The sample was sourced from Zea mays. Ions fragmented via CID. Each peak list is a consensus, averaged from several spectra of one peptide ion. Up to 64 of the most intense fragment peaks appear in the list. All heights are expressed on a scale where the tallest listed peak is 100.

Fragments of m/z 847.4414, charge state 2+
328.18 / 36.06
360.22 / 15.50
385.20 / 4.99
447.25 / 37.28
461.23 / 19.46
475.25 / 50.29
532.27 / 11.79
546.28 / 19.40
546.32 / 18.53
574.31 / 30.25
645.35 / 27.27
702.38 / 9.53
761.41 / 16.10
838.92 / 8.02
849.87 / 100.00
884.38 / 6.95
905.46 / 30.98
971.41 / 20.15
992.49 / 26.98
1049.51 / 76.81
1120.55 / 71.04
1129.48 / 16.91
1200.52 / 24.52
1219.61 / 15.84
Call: VDIFVAGSGSGGTVSGVGK
Confidence: 99%
PTMs: none
Monoisotopic mass: 1692.8683 Da
Share of listed intensity explained: 68%
Fragment ions: 328.18 b3+, 360.22 y4+, 447.25 y5+, 475.25 b4+, 546.32 y6+, 574.31 b5+, 645.35 b6+, 702.38 b7+, 761.41 y9+, 838.92 precursor-NH3++, 905.46 y11+, 992.49 y12+, 1049.51 y13+, 1120.55 y14+, 1219.61 y15+